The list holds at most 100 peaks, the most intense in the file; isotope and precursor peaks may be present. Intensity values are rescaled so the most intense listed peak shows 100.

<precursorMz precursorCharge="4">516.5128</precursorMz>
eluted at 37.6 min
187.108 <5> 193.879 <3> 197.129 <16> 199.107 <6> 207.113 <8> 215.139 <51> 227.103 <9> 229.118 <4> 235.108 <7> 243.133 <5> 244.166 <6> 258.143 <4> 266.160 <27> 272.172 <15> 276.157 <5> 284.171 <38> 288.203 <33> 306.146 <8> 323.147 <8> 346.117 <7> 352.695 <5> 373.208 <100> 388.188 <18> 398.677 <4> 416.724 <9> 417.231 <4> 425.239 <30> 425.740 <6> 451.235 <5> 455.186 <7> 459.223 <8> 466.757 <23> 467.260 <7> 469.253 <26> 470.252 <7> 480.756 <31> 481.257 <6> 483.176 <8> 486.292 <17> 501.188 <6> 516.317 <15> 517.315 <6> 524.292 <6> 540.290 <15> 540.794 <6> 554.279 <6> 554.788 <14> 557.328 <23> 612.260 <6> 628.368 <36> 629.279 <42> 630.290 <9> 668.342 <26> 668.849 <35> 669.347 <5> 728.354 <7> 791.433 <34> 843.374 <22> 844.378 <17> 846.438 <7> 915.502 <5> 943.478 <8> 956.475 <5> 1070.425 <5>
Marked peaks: y2 (284.171), y4 (469.253), y5 (629.279), y6 (728.354), y7 (843.374), y8 (956.475), b5 2+ (352.695), b6 2+ (416.724), b7 2+ (480.756), b8 2+ (554.279), b10 2+ (668.342), y2-H2O (266.160), y5-NH3 (612.260), b4-NH3 (524.292), b7-NH3 (943.478), int GQH (323.147), int C(cam)GQ (346.117), int C(cam)GQH (483.176), y4 iso1 (470.252), b7 2+ iso1 (481.257), b10 2+ iso1 (668.849), b10 2+ iso2 (669.347), y7 iso1 (844.378)
Top candidate: RRVEYQQFLDVC(cam)GQHK
Estimated probability: 0.99
Not ruled out: none close
Elemental formula: C89H139N29O26S
Theoretical neutral mass: 2062.0167 Da
Error: +2.6 ppm
Share of listed intensity explained: 37%
Cleavages seen: 9 of 15
Residues whose order the peaks leave open: R1-Y5, G13-Q14, H15-K16

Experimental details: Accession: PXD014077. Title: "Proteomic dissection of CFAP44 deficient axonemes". Sampled organism(s): Leishmania mexicana MHOM/GT/2001/U1103. The sample: strain: MHOM/GT/2001/U1103 Cas9 T7; material: flagellar skeletons (axonemes) of promastigotes; genotype: parental (Cas9 T7); extract: detergent- and salt-insoluble flagellar skeleton fraction. The proteins had been digested by trypsin. The instrument in this experiment was Q Exactive; ions were fragmented by HCD.